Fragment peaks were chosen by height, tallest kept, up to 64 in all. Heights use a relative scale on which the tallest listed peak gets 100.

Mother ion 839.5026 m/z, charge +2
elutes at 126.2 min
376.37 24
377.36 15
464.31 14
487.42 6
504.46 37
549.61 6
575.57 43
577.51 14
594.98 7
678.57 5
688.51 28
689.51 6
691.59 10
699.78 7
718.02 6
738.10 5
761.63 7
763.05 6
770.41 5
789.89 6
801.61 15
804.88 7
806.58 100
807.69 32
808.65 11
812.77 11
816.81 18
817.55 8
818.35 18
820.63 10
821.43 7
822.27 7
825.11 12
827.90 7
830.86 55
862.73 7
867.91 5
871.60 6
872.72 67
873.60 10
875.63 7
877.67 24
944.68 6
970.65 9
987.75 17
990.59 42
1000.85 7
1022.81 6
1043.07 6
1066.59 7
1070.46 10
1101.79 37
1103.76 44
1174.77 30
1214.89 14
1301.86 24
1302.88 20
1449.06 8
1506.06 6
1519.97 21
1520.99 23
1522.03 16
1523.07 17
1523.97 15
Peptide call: [TMT6plex]-FSLNDALLAQK[TMT6plex] (99%)
Modifications: a TMT 6/10/11-plex tag on the N-terminus and a TMT 6/10/11-plex tag on K11; Monoisotopic mass: 1676.9867 Da; Mass error: +2.3 ppm; Share of listed intensity explained: 68%; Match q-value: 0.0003; Protein match: Interferon gamma inducible protein 47 (Ifi47, Q99M59); Location: 165-175; Species: Mus musculus
Fragment assignments:
376.37 24 <y1>
377.36 15 <b1>
464.31 14 <b2>
487.42 6 <y2-NH3>
504.46 37 <y2>
549.61 6 <a3>
575.57 43 <y3>
577.51 14 <b3>
594.98 7 <?>
678.57 5 <?>
688.51 28 <y4>
689.51 6 <y4 13C>
691.59 10 <b4>
699.78 7 <?>
718.02 6 <?>
738.10 5 <?>
761.63 7 <?>
763.05 6 <?>
770.41 5 <?>
789.89 6 <?>
801.61 15 <y5>
804.88 7 <?>
806.58 100 <b5>
807.69 32 <b5 13C>
808.65 11 <?>
812.77 11 <?>
816.81 18 <?>
817.55 8 <?>
818.35 18 <?>
820.63 10 <?>
821.43 7 <?>
822.27 7 <?>
825.11 12 <?>
827.90 7 <?>
830.86 55 <prec-H2O 2+>
862.73 7 <?>
867.91 5 <?>
871.60 6 <?>
872.72 67 <y6>
873.60 10 <y6 13C>
875.63 7 <?>
877.67 24 <b6>
944.68 6 <?>
970.65 9 <y7-NH3>
987.75 17 <y7>
990.59 42 <b7>
1000.85 7 <?>
1022.81 6 <?>
1043.07 6 <?>
1066.59 7 <?>
1070.46 10 <?>
1101.79 37 <y8>
1103.76 44 <b8>
1174.77 30 <b9>
1214.89 14 <y9>
1301.86 24 <y10>
1302.88 20 <b10>
1449.06 8 <?>
1506.06 6 <?>
1519.97 21 <?>
1520.99 23 <?>
1522.03 16 <?>
1523.07 17 <?>
1523.97 15 <?>

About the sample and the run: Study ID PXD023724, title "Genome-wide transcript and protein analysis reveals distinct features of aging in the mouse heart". The specimen is from Mus musculus. The proteins had been digested by trypsin. Which instrument and fragmentation? Orbitrap Fusion and CID. Fragment masses are of low resolution, good to about 0.5 m/z.